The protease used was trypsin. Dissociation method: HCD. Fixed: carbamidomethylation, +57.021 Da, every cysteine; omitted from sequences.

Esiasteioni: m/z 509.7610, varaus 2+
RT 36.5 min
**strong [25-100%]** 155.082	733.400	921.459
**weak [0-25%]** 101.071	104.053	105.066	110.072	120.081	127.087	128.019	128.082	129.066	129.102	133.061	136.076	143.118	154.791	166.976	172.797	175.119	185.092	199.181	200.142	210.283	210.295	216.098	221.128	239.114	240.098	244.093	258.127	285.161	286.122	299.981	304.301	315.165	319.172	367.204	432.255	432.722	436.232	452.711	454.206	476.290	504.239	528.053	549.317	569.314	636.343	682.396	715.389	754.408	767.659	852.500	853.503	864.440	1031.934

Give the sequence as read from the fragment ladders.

A precursor at m/z 509.7610 with charge 2+ means a neutral mass of 1017.507 Da.

y-ion series, C-terminus onward, starting at 19.018 (water plus a proton):
y1 175.119: +156.101 = R
y3 436.232: +261.113 = a gap that could be F + N
y4 549.317: +113.085 = L/I
y5 636.343: +87.026 = S
y6 733.400: +97.057 = P
y7 864.440: +131.040 = M
y8 921.459: +57.019 = G
Whole peptide (MH+) minus the last y ion: 97.06 = P

The b series goes from the N-terminus, and its starting value is a proton (1.007):
b2 155.082: +154.075 = a gap that could be G + P
b3 286.122: +131.040 = M

Together the steps give PGMPSL[261.113]R, with each open stretch written as its mass. L stands for leucine or isoleucine, which have the same mass.

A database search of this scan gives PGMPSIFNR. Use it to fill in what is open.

261.113: FN, 261.111 by calculation
The peptide's calculated mass is 1017.507 Da.

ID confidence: near certain
Peak labels:
y(1): 175.119
y(3): 436.232
y(4): 549.317
y(5): 636.343
y(6): 733.400
y(6) 2+: 367.204
y(7): 864.440
y(7) 2+: 432.722
y(8): 921.459
b(2): 155.082
b(3): 286.122
y(6)-H2O: 715.389
a(2): 127.087
a(3): 258.127
internal PS: 185.092
imm. M: 104.053
imm. F: 120.081